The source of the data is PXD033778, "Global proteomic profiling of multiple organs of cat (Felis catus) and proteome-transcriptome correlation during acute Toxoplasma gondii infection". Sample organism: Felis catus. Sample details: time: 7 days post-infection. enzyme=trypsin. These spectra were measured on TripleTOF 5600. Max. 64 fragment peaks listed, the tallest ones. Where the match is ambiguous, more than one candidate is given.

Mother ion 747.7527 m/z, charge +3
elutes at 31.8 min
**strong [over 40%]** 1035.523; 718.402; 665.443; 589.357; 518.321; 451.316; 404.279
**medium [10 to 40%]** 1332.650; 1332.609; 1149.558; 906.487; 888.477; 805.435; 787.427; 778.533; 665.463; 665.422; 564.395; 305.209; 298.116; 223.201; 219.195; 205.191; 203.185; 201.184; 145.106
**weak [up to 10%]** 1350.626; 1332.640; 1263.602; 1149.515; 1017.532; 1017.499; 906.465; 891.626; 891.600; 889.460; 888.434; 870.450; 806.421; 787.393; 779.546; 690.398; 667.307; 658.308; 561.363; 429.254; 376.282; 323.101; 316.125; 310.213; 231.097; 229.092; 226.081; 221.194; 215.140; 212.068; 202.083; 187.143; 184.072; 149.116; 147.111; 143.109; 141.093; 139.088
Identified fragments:
internal NN 229.092
internal TE 231.097
internal NNS-H2O 298.116
intact tag 305.209
internal NNS 316.125
a1+ 376.282
b1+ 404.279
y1+ 451.316
b2+ 518.321
a3+ 561.363
y2+ 564.395
b3+ 589.357
y3+ 665.443
b4+ 718.402
y4+ 778.533
b5-H2O+ 787.427
b5+ 805.435
b6-H2O+ 888.477
b6-NH3+ 889.460
y5+ 891.626
b6+ 906.487
b7-H2O+ 1017.499
b7+ 1035.523
b8+ 1149.558
b9+ 1263.602
b10-H2O+ 1332.640
b10+ 1350.626
Possible identities:
  (+304.21)-VNAESTENNSLLTIK(+304.21) | 99%
Molecular formula: C82[13C]14H165N25[15N]2O33; Theoretical neutral mass: 2240.2473 Da; Precursor error: -4.9 ppm; Explained intensity: 69%; Cleavages seen: 14 of 14; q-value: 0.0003; Neutral mass: 2240.236 Da